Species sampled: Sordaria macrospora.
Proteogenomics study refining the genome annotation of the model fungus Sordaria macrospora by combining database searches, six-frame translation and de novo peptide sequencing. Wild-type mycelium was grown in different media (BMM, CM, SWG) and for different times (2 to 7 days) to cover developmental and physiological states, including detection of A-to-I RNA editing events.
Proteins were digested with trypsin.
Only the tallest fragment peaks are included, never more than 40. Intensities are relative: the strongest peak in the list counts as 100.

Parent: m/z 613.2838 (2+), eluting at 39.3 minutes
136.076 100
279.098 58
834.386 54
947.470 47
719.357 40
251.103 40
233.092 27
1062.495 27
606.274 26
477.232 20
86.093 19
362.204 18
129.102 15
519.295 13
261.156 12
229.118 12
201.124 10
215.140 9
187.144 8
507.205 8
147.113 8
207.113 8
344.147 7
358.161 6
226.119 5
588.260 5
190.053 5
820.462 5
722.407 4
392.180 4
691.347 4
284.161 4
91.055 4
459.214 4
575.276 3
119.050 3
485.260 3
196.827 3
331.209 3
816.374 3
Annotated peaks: 147.113 is y1 +K; 261.156 is y2 +N; 362.204 is y3 +T; 477.232 is y4 +D; 606.274 is y5 +E; 719.357 is y6 +L; 834.386 is y7 +D; 947.470 is y8 +L; 1062.495 is y9 +D; 279.098 is b2 +YD; 392.180 is b3 +L; 507.205 is b4 +D; 129.102 is y1-H2O; 588.260 is y5-H2O; 816.374 is y7-H2O; 251.103 is a2; 201.124 is int. DL-CO; 229.118 is int. DL; 344.147 is int. DLD; 358.161 is int. DLE; 136.076 is Y immonium
Top candidate: YDLDLEDTNK
Estimated confidence: very strong, 99%
Calculated mass: 1224.5510 Da | Error: +1.7 ppm | Matched intensity: 80% | Backbone bonds with an ion: 9 of 9 | Protein: Glucose-methanol-choline oxidoreductase N-terminal domain-containing protein (SMACR_06860, A0A8S8Z9Q7) | Location: 497-506 | Taxon: Sordaria macrospora | Measured neutral mass: 1224.553 Da | Cleavage: one end was not made by the enzyme